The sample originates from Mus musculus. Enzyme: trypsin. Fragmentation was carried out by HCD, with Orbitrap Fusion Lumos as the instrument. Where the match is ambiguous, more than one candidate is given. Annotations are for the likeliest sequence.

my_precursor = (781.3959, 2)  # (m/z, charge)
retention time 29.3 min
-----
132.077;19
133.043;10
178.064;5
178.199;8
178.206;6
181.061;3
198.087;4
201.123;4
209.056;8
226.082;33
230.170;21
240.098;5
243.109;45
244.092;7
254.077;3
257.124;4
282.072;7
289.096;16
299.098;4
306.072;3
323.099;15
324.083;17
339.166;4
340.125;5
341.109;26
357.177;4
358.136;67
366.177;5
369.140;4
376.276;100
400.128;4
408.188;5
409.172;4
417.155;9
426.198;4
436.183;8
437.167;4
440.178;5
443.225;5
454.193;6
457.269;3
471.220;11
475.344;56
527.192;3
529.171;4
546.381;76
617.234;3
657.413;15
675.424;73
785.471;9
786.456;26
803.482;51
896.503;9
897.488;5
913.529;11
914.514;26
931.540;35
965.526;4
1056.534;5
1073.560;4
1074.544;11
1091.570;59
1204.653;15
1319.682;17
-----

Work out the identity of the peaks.
y1 +K[+229.1629] 376.28
y2 +V 475.34
y3 +A 546.38
y4 +E 675.42
y5 +Q 803.48
y6 +Q 931.54
y7 +C[+57.0215] 1091.57
y8 +L 1204.65
y9 +D 1319.68
b2 +NQ 243.11
b3 +D 358.14
b4 +L 471.22
y4-H2O 657.41
y5-H2O 785.47
y5-NH3 786.46
y6-H2O 913.53
y6-NH3 914.51
y6-H2O 2+ 457.27
y7-H2O 1073.56
y7-NH3 1074.54
b2-NH3 226.08
b3-H2O 340.13
b3-NH3 341.11
b4-NH3 454.19
a4 443.23
QD internal 244.09
QQ internal 257.12
C[+57.0215]Q internal 289.10
QDL internal 357.18
C[+57.0215]QQ internal 417.16
imm C(cam) 133.04
cleaved tag 230.17

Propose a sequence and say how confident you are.
NQDLC[+57.0215]QQEAVK[+229.1629]
Probability correct: 99%

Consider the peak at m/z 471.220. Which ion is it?
At m/z 471.220: b4, corresponding to the first 4 residues (NQDL), charge 1+.